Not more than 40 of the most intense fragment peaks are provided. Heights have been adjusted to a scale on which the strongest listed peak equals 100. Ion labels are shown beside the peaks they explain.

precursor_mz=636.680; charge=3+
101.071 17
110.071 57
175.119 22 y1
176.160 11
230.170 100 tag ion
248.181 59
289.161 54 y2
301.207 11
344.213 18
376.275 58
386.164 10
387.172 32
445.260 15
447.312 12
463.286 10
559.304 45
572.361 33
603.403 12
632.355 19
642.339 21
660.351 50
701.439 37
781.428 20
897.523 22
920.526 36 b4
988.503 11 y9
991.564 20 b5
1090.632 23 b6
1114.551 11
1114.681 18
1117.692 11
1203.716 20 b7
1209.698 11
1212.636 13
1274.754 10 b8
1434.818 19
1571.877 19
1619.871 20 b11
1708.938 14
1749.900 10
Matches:
1. (tmt)-SMK(tmt)DAVLATEDNR, firm, 99%
Modified residues: a TMT 6/10/11-plex tag on the N-terminus and a TMT 6/10/11-plex tag on K3 | Formula: C74[13C]8H140N20[15N]2O27S | Backbone bonds with an ion: 7 of 12 | Measured neutral mass: 1907.018 Da

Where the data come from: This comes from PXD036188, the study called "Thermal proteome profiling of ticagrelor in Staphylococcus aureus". Material from Staphylococcus aureus was analysed. Protein cleavage by trypsin. The mass spectrometer used for acquisition was Q Exactive.